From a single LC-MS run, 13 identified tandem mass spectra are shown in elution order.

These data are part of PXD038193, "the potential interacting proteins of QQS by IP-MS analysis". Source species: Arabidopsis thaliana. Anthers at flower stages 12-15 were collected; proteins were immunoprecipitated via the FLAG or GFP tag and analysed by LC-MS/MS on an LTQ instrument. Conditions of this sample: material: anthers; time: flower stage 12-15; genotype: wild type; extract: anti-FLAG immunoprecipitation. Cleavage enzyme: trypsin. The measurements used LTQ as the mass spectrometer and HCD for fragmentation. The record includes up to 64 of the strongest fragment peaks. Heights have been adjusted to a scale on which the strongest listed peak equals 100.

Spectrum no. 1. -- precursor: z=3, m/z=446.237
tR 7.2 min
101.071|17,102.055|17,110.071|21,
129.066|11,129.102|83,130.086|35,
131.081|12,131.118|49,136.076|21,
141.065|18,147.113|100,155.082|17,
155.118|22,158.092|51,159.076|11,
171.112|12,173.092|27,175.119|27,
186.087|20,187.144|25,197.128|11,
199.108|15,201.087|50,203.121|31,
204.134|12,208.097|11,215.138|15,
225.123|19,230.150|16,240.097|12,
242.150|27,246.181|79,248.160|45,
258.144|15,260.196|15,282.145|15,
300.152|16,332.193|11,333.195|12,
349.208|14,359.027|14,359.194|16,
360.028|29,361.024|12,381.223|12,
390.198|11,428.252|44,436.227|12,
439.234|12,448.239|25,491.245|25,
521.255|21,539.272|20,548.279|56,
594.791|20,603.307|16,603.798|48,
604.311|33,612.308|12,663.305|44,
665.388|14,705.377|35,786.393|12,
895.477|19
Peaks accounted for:
147.113 → y1 +K
381.223 → y3 +PH
665.388 → y5 +QR
333.195 → y5++
895.477 → y7 +TE
448.239 → y7++
548.279 → y9++ +AE
612.308 → y10++ +Q
242.150 → b2 +LQ
129.102 → y1-H2O
130.086 → y1-NH3
439.234 → y7-H2O++
539.272 → y9-H2O++
603.307 → y10-H2O++
603.798 → y10-NH3++
225.123 → b2-NH3
101.071 → imm Q
102.055 → imm E
110.071 → imm H
ID: LQAETEQRPHK (very high)
Modifications: none | Molecular formula: C56H93N19O19 | Measured neutral mass: 1335.689 Da

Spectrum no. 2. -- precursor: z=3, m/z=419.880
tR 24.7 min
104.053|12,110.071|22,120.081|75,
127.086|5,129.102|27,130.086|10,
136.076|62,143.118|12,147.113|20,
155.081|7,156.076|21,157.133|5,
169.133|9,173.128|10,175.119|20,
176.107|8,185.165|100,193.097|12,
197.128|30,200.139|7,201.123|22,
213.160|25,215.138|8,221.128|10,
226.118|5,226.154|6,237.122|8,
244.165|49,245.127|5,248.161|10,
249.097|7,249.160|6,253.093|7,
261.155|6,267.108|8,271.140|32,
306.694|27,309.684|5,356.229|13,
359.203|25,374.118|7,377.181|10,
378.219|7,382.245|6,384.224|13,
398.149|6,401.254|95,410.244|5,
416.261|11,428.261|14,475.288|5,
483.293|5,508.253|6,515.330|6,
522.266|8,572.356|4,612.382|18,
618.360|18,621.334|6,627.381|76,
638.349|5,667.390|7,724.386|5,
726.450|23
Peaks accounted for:
147.113 → y1 +K
261.155 → y2 +N
618.360 → y5 +PFL
309.684 → y5++
508.253 → y8++ +MEH
129.102 → y1-H2O
130.086 → y1-NH3
356.229 → y3-H2O
215.138 → a2
104.053 → imm M
110.071 → imm H
120.081 → imm F
ID: ELMEHPFLNK (very high)
Modifications: none | Molecular formula: C57H88N14O16S | Measured neutral mass: 1256.618 Da

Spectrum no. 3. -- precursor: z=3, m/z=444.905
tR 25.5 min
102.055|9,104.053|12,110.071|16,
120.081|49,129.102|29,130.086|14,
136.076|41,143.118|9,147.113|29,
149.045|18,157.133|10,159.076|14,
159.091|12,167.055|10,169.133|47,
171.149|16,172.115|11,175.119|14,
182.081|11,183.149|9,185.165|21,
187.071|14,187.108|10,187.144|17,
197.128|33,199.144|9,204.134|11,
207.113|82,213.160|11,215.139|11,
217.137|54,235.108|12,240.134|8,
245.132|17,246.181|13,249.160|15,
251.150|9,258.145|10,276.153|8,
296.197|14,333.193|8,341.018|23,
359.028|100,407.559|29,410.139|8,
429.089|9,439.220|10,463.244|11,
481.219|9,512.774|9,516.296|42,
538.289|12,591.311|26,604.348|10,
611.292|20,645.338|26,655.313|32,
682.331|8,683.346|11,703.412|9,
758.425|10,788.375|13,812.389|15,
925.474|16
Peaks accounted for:
147.113 → y1 +K
276.153 → y2 +E
439.220 → y3 +Y
538.289 → y4 +V
251.150 → b2 +IH
611.292 → b5 +VTC(+57.02)
682.331 → b6 +A
129.102 → y1-H2O
130.086 → y1-NH3
258.145 → y2-H2O
102.055 → imm E
110.071 → imm H
136.076 → imm Y
ID: IHVTC(+57.02)ALVYEK (high)
Modifications: carbamidomethylation on C5 | Molecular formula: C60H97N15O17S | Measured neutral mass: 1331.693 Da

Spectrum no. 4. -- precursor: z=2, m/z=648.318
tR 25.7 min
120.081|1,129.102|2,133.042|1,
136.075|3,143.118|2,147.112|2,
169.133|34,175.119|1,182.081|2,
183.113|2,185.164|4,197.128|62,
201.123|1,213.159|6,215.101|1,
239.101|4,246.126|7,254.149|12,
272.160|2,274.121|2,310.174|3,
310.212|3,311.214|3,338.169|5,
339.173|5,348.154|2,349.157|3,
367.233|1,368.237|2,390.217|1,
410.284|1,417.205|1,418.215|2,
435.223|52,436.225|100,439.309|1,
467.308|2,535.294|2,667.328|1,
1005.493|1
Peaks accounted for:
147.112 → y1 +K
310.174 → y2 +Y
667.328 → y5 +DIE
274.121 → b2 +C(+57.02)L
129.102 → y1-H2O
1005.493 → y8-NH3
133.042 → a1
246.126 → a2
136.075 → imm Y
ID: C(+57.02)LQQVDIEYK (high)
Modifications: carbamidomethylation on C1 | Molecular formula: C56H90N14O19S | Measured neutral mass: 1294.621 Da

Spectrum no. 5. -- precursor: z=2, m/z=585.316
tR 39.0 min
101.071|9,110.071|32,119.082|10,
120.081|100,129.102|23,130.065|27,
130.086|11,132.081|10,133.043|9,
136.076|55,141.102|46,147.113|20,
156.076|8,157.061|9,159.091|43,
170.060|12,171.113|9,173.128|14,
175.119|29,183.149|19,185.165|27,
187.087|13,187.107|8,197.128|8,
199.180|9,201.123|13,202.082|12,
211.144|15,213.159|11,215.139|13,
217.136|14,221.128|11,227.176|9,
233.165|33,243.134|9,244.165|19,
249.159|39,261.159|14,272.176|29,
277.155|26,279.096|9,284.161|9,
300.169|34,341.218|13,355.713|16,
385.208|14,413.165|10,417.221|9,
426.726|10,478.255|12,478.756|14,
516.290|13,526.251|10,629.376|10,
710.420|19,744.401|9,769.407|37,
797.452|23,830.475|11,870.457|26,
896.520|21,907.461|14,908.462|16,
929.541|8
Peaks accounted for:
147.113 → y1 +K
244.165 → y2 +P
769.407 → y7
385.208 → y7++
870.457 → y8 +T
300.169 → b2 +IW
129.102 → y1-H2O
130.086 → y1-NH3
426.726 → y8-H2O++
272.176 → a2
413.165 → PAED internal
526.251 → PAEDL internal
159.091 → imm W
ID: IWTPAEDLPK (high)
Modifications: none | Molecular formula: C55H84N12O16 | Measured neutral mass: 1168.617 Da

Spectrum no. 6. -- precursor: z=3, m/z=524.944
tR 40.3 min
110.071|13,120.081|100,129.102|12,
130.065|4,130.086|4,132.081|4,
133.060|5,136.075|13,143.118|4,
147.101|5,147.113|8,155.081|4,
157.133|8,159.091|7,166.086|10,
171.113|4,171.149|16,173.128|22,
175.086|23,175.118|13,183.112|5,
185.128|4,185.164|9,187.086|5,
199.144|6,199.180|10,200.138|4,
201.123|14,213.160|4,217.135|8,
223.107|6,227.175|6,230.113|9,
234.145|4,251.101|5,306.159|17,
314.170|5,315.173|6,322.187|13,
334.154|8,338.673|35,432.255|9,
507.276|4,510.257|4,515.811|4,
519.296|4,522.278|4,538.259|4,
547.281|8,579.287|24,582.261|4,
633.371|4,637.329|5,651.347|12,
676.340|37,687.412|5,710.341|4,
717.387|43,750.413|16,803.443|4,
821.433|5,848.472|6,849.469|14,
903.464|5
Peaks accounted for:
175.118 → y1 +R
322.187 → y2 +F
579.287 → y5 +GAE
676.340 → y6 +P
338.673 → y6++
185.128 → b2 +IA
651.347 → b6
750.413 → b7 +V
157.133 → a2
110.071 → imm H
120.081 → imm F
ID: IASHLEVFPGAEFR (very high)
Modifications: none | Molecular formula: C73H109N19O20 | Measured neutral mass: 1571.810 Da

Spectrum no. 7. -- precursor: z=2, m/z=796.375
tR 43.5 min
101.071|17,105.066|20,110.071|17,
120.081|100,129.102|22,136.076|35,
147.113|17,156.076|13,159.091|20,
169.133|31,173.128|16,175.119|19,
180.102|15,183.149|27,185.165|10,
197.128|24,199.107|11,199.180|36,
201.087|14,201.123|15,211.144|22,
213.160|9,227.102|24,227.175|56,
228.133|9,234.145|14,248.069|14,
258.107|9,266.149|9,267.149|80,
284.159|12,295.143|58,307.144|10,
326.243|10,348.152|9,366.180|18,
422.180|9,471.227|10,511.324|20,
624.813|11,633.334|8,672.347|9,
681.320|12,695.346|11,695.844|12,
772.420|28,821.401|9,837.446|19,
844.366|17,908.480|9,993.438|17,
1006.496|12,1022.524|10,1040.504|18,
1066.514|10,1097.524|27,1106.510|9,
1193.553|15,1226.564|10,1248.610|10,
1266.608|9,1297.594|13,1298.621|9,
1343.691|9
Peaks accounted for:
175.119 → y1 +R
837.446 → y7
908.480 → y8 +A
1022.524 → y9 +N
1248.610 → y11 +PE
624.813 → y11++
201.123 → a2
120.081 → imm F
ID: LDDPENASFLDSIR (high)
Modifications: none | Molecular formula: C68H106N18O26 | Measured neutral mass: 1590.735 Da

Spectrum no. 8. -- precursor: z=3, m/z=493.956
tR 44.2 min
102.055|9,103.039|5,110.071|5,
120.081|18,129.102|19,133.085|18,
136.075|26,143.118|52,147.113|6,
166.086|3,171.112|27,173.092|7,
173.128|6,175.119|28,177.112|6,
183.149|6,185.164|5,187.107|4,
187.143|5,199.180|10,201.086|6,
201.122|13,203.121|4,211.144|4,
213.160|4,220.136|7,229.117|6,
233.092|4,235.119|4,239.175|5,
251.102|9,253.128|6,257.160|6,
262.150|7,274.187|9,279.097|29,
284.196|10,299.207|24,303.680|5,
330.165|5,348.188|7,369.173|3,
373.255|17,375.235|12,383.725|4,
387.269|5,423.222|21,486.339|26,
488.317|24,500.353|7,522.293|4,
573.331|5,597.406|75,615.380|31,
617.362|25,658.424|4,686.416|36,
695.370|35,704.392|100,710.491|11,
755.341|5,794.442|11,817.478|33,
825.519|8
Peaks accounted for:
175.119 → y1 +R
274.187 → y2 +V
373.255 → y3 +V
486.339 → y4 +L
615.380 → y5 +E
686.416 → y6 +A
695.370 → b7
348.188 → b7++
794.442 → b8 +V
257.160 → y2-NH3
423.222 → PPLD internal
522.293 → PPLDV internal
102.055 → imm E
ID: SGKPPLDVAELVVR (very high)
Modifications: none | Molecular formula: C66H114N18O20 | Measured neutral mass: 1478.846 Da

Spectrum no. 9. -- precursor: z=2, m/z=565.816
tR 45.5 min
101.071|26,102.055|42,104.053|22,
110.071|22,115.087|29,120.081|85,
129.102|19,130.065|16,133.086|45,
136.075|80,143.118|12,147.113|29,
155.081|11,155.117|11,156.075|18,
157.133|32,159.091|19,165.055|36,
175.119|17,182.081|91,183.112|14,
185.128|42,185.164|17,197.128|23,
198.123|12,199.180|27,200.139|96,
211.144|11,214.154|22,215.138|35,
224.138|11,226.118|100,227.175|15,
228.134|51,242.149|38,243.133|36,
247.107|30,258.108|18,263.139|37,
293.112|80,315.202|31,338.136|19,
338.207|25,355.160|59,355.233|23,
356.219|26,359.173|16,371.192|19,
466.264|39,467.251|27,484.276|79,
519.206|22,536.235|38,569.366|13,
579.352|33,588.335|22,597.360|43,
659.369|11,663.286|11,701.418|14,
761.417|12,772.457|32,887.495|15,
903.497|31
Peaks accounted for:
147.113 → y1 +K
588.335 → y6
701.418 → y7 +I
772.457 → y8 +A
903.497 → y9 +M
228.134 → b2 +NL
359.173 → b3 +M
129.102 → y1-H2O
200.139 → a2
102.055 → imm E
104.053 → imm M
ID: NLMAIAGEALK (very high)
Modifications: none | Molecular formula: C49H87N13O15S | Measured neutral mass: 1129.617 Da

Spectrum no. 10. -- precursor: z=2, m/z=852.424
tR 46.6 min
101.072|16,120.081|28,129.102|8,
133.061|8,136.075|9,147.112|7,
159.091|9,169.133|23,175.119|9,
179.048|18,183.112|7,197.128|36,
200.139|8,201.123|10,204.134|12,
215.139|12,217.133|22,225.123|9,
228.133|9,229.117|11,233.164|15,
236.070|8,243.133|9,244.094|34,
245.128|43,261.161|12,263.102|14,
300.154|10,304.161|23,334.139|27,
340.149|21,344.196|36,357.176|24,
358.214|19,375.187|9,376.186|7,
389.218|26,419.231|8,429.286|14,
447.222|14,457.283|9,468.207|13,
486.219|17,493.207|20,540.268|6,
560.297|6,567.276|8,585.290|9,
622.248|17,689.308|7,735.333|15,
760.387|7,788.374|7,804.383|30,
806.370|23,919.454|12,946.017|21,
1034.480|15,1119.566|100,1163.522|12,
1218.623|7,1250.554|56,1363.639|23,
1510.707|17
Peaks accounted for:
175.119 → y1 +R
304.161 → y2 +E
760.387 → y6
1119.566 → y9 +PYV
560.297 → y9++
1218.623 → y10 +V
243.133 → b2 +EL
486.219 → b4 +DQ
585.290 → b5 +V
225.123 → b2-H2O
340.149 → b3-H2O
468.207 → b4-H2O
567.276 → b5-H2O
215.139 → a2
357.176 → LDQ internal
136.075 → imm Y
ID: ELDQVPYVVELDER (high)
Modifications: none | Molecular formula: C75H118N18O27 | Measured neutral mass: 1702.833 Da

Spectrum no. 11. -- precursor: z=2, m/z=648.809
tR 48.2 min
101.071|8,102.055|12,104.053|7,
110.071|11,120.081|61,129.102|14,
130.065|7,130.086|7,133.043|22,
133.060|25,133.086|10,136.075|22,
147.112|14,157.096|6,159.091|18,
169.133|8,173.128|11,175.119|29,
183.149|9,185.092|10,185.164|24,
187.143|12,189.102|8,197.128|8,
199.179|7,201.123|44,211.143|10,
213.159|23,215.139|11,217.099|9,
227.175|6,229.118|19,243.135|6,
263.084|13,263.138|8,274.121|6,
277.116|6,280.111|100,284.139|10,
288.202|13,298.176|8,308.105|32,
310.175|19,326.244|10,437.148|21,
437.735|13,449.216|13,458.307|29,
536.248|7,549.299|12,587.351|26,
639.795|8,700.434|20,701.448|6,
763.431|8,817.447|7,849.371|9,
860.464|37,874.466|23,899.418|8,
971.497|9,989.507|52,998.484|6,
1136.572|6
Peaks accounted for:
175.119 → y1 +R
288.202 → y2 +L
458.307 → y4 +GI
587.351 → y5 +E
700.434 → y6 +L
860.464 → y7 +C(+57.02)
989.507 → y8 +E
1136.572 → y9 +F
308.105 → b2 +C(+57.02)F
437.148 → b3 +E
971.497 → y8-H2O
133.043 → a1
280.111 → a2
639.795 → precursor-H2O++
199.179 → IL-CO internal
215.139 → LE-CO internal
227.175 → IL internal
243.135 → LE internal
274.121 → C(+57.02)L internal
277.116 → FE internal
102.055 → imm E
120.081 → imm F
ID: C(+57.02)FEC(+57.02)LEGILR (very high)
Modifications: carbamidomethylation on C1 and carbamidomethylation on C4 | Molecular formula: C55H89N15O17S2 | Measured neutral mass: 1295.603 Da

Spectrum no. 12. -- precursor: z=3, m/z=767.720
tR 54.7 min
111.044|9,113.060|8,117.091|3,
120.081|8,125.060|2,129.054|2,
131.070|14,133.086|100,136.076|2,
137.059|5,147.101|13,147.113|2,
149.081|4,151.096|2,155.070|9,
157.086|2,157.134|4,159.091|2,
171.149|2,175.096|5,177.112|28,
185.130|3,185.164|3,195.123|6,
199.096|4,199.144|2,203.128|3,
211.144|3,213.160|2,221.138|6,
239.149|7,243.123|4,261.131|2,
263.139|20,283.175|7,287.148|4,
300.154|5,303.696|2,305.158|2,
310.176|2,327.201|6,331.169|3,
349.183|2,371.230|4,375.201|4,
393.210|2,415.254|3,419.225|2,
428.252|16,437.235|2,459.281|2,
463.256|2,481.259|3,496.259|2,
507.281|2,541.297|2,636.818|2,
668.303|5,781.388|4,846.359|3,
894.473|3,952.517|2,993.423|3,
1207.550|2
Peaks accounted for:
147.113 → y1 +K
428.252 → y4 +PPS
846.359 → y7 +C(+57.02)EE
993.423 → y8 +F
1207.550 → y10 +DV
185.130 → b2 +AL
300.154 → b3 +D
541.297 → b6 +AGI
157.134 → a2
120.081 → imm F
ID: ALDAGIVAQAALDVFC(+57.02)EEPPSK (high)
Modifications: carbamidomethylation on C16 | Molecular formula: C101H161N25O34S | From protein: D-3-phosphoglycerate dehydrogenase 2, chloroplastic (PGDH2, O04130) | Measured neutral mass: 2300.138 Da

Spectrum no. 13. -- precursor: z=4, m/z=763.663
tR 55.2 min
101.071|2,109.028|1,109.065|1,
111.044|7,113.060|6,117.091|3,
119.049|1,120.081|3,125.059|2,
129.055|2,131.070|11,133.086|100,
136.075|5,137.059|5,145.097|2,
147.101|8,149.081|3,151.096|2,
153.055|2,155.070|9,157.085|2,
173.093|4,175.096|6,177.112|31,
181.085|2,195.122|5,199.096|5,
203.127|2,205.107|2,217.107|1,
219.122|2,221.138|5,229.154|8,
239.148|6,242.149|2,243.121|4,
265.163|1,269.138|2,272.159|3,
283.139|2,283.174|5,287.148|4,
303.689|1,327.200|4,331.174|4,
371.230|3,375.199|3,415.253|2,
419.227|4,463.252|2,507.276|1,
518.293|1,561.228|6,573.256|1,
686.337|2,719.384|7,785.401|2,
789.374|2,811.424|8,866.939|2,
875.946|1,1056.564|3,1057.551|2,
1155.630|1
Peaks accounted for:
573.256 → y4
686.337 → y5 +L
785.401 → y6 +V
1056.564 → y9 +SAL
1155.630 → y10 +V
719.384 → y13++ +PGQ
811.424 → y15++ +PS
875.946 → y16++ +E
173.093 → b2 +TA
272.159 → b3 +V
419.227 → b4 +F
518.293 → b5 +V
866.939 → y16-H2O++
145.097 → a2
101.071 → imm Q
120.081 → imm F
ID: TAVFVLSTLQQIEPSPGQVSALVLC(+57.02)HTR (high)
Modifications: carbamidomethylation on C25 | Molecular formula: C135H223N37O41S | Measured neutral mass: 3050.623 Da